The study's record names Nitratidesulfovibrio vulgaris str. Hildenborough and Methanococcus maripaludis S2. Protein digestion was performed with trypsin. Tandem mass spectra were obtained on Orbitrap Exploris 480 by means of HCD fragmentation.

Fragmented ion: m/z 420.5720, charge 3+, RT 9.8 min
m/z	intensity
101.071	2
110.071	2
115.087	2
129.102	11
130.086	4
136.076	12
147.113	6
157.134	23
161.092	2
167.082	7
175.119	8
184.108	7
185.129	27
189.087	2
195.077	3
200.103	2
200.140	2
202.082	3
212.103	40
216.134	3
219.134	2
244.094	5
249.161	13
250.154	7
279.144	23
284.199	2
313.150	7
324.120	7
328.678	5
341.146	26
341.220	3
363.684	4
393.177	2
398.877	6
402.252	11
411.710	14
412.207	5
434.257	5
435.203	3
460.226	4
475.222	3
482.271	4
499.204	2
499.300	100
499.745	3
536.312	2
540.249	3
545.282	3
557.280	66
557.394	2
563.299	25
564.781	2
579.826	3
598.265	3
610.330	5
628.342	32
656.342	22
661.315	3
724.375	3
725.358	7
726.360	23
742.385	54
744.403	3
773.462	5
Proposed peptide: TSAQVSLKNPSK (strong, 90%)
Modifications: none | Matched intensity: 6% | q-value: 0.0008 | Protein: tRNA (guanine(10)-N(2))-dimethyltransferase (MMP0149, Q6M0W9) | Protein positions: 136-147 | Precursor neutral mass: 1258.694 Da
Fragment ions: 101.071 [imm. Q] | 129.102 [y1-H2O] | 130.086 [y1-NH3] | 147.113 [y1] | 161.092 [a2] | 189.087 [b2] | 216.134 [y2-H2O] | 536.312 [y10^2] | 579.826 [y11^2] | 773.462 [y7]